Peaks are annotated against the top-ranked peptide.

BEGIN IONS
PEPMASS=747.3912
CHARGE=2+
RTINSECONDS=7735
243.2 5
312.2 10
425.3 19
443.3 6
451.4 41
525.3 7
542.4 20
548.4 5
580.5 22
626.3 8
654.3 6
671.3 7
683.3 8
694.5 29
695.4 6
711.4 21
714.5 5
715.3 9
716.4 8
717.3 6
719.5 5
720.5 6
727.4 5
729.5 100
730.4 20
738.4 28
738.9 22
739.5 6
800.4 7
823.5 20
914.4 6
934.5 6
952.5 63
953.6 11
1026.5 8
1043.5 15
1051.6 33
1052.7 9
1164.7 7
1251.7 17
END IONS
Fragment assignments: 451.4 is y(1), 580.5 is y(2), 694.5 is y(3), 823.5 is y(4), 952.5 is y(5), 1051.6 is y(6), 1164.7 is y(7), 1251.7 is y(8), 626.3 is y(8)++, 243.2 is b(2), 443.3 is b(4), 542.4 is b(5), 671.3 is b(6), 800.4 is b(7), 914.4 is b(8), 1043.5 is b(9), 934.5 is y(5)-H2O, 312.2 is b(3)-H2O, 425.3 is b(4)-H2O, 525.3 is b(5)-NH3, 654.3 is b(6)-NH3, 1026.5 is b(9)-NH3, 738.4 is precursor-H2O++, 695.4 is y(3) 13C, 953.6 is y(5) 13C, 1052.7 is y(6) 13C
First choice: NQSLVEENEK(tmtpro)
ID confidence: almost certain, 99%
Other contenders: none in contention
Mods: a TMTpro tag on K10
Chemical formula: C56[13C]7H105N15[15N]2O24
Calculated mass: 1492.7694 Da
Precursor mass error: -1.0 ppm
Bond coverage: 8 of 9
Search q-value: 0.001
Observed mass: 1492.768 Da
Residues the ladder does not order: N1-Q2

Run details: The sample under study is from Homo sapiens. Conditions of this sample: strain: Ramos; material: cells; extract: streptavidin enrichment of probe-labelled proteins (protein-directed ABPP); method: TMT multiplex, MS3, Orbitrap; multiplexed conditions: DMSO or competitors FWG-1A, FWG-1B, FWG-2A, FWG-2B (50 µM, 3 h) followed by alkyne probes FWG-3A, FWG-3B, FWG-4A, FWG-4B (10 µM, 1 h); fraction: 02. Cleaved with trypsin. The method of fragmentation was CID. Fragments were measured at unit resolution, so match them within 0.5 m/z.